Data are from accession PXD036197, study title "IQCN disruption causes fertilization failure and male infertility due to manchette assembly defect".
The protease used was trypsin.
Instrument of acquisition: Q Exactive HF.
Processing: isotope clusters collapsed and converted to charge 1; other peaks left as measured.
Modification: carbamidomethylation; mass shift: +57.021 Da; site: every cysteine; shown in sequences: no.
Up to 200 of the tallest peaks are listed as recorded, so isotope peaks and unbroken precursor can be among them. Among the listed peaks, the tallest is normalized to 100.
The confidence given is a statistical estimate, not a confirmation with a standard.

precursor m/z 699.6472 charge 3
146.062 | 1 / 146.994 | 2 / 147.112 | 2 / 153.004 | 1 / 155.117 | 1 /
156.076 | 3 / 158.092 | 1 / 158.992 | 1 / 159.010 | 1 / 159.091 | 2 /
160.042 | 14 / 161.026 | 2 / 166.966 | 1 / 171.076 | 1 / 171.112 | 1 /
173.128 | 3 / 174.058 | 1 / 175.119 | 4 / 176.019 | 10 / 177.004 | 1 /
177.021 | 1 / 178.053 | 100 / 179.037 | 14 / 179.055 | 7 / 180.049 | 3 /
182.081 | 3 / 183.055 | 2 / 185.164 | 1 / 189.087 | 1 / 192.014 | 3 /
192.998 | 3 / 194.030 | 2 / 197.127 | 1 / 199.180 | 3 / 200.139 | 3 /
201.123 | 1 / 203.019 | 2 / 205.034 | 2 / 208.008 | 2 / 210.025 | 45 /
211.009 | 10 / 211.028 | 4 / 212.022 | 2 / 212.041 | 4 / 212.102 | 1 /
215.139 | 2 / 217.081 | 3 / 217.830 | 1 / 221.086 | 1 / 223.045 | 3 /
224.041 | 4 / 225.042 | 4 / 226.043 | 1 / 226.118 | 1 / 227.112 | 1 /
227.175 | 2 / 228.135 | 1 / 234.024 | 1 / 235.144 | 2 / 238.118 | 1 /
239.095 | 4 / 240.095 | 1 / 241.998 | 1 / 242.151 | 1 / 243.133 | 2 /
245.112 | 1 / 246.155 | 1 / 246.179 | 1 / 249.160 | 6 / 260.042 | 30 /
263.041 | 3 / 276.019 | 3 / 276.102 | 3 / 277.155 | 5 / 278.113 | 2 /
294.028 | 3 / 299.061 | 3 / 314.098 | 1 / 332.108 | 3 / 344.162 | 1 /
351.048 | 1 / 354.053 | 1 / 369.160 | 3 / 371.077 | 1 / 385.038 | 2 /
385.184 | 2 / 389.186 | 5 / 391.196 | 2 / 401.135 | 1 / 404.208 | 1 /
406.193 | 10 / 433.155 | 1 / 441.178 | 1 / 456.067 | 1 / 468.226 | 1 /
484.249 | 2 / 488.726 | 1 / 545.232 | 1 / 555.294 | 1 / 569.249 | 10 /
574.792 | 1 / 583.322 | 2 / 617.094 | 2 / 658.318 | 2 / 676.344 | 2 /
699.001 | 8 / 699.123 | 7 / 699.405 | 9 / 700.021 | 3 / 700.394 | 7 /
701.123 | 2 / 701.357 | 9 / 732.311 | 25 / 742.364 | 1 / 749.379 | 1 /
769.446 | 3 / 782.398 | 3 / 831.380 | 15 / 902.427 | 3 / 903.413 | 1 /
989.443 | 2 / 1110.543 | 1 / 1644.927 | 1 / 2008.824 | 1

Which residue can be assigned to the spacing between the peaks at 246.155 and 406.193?
The distance between the peaks is 160.038, which fits the residue mass of cysteine (C) with carbamidomethylation, 160.031.

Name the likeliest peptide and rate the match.
M[Oxidation]QLSSLTSEDSAVYYCAR, 99%

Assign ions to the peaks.
y1+	175.119
y2+	246.155
y3+	406.193
y4+	569.249
y5+	732.311
y6+	831.380
y7+	902.427
y8+	989.443
b2+	276.102
b3+	389.186
b6+	676.344
y1-NH3+	158.092
b2-CH4SO+	212.102
b5-H2O+	545.232
b6-H2O+	658.318

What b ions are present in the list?
b2, b3 and b6.